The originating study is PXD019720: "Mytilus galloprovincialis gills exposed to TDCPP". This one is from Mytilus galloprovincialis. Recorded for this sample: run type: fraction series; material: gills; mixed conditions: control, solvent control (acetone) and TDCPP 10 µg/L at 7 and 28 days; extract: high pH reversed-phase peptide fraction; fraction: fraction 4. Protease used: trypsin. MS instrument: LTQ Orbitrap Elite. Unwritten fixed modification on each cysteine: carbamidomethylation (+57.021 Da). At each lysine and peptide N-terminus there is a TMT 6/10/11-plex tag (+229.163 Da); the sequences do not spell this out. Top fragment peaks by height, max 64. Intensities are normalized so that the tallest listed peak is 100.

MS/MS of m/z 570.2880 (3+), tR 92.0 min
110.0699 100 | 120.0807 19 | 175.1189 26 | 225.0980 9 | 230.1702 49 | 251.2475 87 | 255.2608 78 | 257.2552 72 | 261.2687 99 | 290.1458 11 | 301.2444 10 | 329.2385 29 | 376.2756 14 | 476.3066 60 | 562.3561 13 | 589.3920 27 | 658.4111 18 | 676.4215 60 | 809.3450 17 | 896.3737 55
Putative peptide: VFISHSNEFEDR
Estimated confidence: 0.99
Could also be: none found
Mods: only the fixed ones | Theoretical neutral mass: 1707.8419 Da | Share of listed intensity explained: 57% | Bond coverage: 8 of 11 | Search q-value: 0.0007 | Taxon: Mytilus galloprovincialis | Precursor neutral mass: 1707.842 Da
Fragment assignments: 175.12 y1 | 290.15 y2 | 809.35 y6 | 896.37 y7 | 329.24 b1 | 476.31 b2 | 589.39 b3 | 676.42 b4 | 658.41 b4-H2O | 301.24 a1 | 225.10 internal-SH | 110.07 Imm-H | 120.08 Imm-F | 230.17 whole tag